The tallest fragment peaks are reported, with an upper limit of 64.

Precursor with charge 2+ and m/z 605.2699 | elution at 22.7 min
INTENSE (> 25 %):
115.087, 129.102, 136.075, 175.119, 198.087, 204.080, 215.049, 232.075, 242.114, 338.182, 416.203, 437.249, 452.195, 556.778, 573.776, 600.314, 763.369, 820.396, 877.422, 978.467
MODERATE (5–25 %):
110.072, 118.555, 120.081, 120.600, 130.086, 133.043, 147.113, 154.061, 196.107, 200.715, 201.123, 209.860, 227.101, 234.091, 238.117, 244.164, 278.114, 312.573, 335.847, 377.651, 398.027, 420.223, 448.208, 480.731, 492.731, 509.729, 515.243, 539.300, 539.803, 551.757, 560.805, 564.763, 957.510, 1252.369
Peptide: AC[Carbamidomethyl]TGGYYVYR (prob. 99%)
Modified residues: carbamidomethylation on C2
Elemental formula: C54H76N14O16S
Calculated mass: 1208.5284 Da
Share of listed intensity explained: 47%
Bond coverage: 8 of 9
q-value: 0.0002
Protein: Oncoprotein-induced transcript 3 protein (oit3, A0ABM3DHJ1)
Protein's organism: Salmo salar
Neutral mass: 1208.525 Da
Order taken from the database: A1-C2
Ions assigned:
immonium C(cam)	133.043
immonium Y	136.075
y1	175.119
a2	204.080
b2	232.075
int. GGY	278.114
y2	338.182
y3-NH3	420.223
y3	437.249
y8-H2O++	480.731
y4	600.314
y5	763.369
y6	820.396
y7	877.422
y8	978.467

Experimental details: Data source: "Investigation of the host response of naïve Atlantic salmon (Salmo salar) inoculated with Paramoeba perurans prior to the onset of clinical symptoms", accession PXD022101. Source species: Salmo salar. Recorded for this sample: material: blood serum. enzyme=trypsin. Which instrument and fragmentation? Q Exactive and HCD.